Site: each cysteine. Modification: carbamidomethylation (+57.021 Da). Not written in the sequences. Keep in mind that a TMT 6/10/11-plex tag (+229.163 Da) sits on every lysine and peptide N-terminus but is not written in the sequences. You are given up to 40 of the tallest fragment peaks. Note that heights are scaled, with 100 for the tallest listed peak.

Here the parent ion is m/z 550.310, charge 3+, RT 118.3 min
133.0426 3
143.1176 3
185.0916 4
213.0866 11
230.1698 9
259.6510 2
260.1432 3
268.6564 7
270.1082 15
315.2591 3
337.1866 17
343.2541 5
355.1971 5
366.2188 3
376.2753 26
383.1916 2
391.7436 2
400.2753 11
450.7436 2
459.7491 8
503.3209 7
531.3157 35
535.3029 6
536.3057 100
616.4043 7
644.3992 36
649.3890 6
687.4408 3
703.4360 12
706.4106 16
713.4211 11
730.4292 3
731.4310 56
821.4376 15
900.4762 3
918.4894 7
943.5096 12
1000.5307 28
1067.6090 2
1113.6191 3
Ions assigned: 133.0426 -> imm C(cam), 185.0916 -> internal-SP, 213.0866 -> internal-PD, 230.1698 -> tag ion, 260.1432 -> y2-NH3 2+, 268.6564 -> y2 2+, 270.1082 -> internal-PDG, 315.2591 -> a1, 343.2541 -> b1, 376.2753 -> y1, 383.1916 -> internal-PDGI, 400.2753 -> b2, 450.7436 -> y6-H2O 2+, 459.7491 -> y6 2+, 503.3209 -> a3, 531.3157 -> b3, 536.3057 -> y2, 616.4043 -> a4, 644.3992 -> b4, 649.3890 -> y3, 703.4360 -> a5, 706.4106 -> y4, 713.4211 -> b5-H2O, 731.4310 -> b5, 821.4376 -> y5, 900.4762 -> y6-H2O, 918.4894 -> y6, 943.5096 -> b7, 1000.5307 -> b8, 1113.6191 -> b9
Proposed sequence: LGMLSPDGICK
Confidence: secure
Close rivals: n/a
Monoisotopic mass: 1647.9094 Da; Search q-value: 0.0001; Protein's organism: Felis catus; Order taken from the database: none

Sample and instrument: The sample was prepared from Felis catus. Protein cleavage by trypsin. Tandem mass spectra were obtained on Orbitrap Fusion Lumos.